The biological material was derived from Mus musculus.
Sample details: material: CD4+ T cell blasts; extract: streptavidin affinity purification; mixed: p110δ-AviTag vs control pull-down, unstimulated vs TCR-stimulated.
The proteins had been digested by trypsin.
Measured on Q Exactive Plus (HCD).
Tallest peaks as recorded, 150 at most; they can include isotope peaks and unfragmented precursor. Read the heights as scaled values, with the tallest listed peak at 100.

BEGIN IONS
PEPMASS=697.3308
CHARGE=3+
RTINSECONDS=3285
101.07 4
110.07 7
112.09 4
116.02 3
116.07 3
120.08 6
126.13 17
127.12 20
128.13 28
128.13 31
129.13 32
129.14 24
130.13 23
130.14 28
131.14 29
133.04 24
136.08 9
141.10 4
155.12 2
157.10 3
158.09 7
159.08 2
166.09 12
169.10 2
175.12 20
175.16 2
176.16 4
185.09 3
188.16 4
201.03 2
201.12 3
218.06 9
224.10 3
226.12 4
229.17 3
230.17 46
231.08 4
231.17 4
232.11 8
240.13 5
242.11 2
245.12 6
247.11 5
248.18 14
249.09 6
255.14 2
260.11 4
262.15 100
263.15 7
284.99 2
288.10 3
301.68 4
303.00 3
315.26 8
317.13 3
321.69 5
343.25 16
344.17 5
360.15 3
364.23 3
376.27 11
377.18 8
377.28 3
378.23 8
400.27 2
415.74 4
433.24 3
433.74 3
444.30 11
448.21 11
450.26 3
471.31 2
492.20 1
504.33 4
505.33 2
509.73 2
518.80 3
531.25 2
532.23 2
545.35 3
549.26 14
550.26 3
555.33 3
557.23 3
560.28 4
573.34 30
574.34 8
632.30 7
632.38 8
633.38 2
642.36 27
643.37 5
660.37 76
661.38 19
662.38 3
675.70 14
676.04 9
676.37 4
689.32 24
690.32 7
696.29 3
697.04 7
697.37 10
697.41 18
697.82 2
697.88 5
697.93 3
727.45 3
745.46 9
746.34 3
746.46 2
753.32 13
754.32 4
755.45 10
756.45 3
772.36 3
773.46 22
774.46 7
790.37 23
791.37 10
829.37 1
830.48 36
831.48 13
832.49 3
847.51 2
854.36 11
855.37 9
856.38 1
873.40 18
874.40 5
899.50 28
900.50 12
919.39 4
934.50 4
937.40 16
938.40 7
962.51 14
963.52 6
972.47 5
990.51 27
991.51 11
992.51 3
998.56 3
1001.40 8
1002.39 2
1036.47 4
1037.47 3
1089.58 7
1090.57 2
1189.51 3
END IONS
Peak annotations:
y1: 175.12
y2: 262.15
y3: 377.18
y4: 448.21
y5: 549.26
y7: 753.32
y8: 854.36
y9: 1001.40
b1: 343.25
b2: 444.30
b3: 573.34
b4: 660.37
b5: 773.46
b6: 830.48
b7: 990.51
b8: 1089.58
y1-NH3: 158.09
y2-NH3: 245.12
y3-NH3: 360.15
y5-H2O: 531.25
y5-NH3: 532.23
y6-CH4SO: 632.30
y7-CH4SO: 689.32
y8-CH4SO: 790.37
y9-CH4SO: 937.40
y9-H2O 2+: 492.20
y10-CH4SO: 1036.47
b3-H2O: 555.33
b4-H2O: 642.36
b5-H2O: 755.45
a1: 315.26
a3: 545.35
a4: 632.38
a5: 745.46
a7: 962.51
internal-TG: 159.08
internal-SI: 201.12
internal-GC(+57.02): 218.06
internal-M(+15.99)T-H2O: 231.08
internal-C(+57.02)V-CO: 232.11
internal-VM(+15.99): 247.11
internal-M(+15.99)T: 249.09
internal-C(+57.02)V: 260.11
internal-GC(+57.02)V: 317.13
immonium R-NH3: 112.09
immonium C(cam): 133.04
cleaved tag: 230.17
reporter ion: 126.13
reporter ion: 127.12
reporter ion: 128.13
reporter ion: 128.13
reporter ion: 129.13
reporter ion: 129.14
reporter ion: 130.13
reporter ion: 130.14
reporter ion: 131.14
cleaved tag isotope: 231.17
y2 isotope: 263.15
y5 isotope: 550.26
b3 isotope: 574.34
a4 isotope: 633.38
b4-H2O isotope: 643.37
b4 isotope: 661.38
b4 2nd isotope: 662.38
y7-CH4SO isotope: 690.32
a5 isotope: 746.46
y7 isotope: 754.32
b5-H2O isotope: 756.45
b5 isotope: 774.46
y8-CH4SO isotope: 791.37
b6 isotope: 831.48
b6 2nd isotope: 832.49
y8 isotope: 855.37
y8 2nd isotope: 856.38
y9-CH4SO isotope: 938.40
a7 isotope: 963.52
b7 isotope: 991.51
b7 2nd isotope: 992.51
y9 isotope: 1002.39
y10-CH4SO isotope: 1037.47
Best hit: (+229.16)-ITESIGC(+57.02)VM(+15.99)TGM(+15.99)TADSR
Estimated confidence: near certain
Chemical formula: C80[13C]4H145N22[15N]O32S3; Calculated mass: 2088.9693 Da; Explained intensity: 75%; Backbone bonds with an ion: 15 of 16; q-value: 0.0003; Protein: Proteasome subunit alpha type-6 (Psma6, Q9QUM9); Residues: 72-88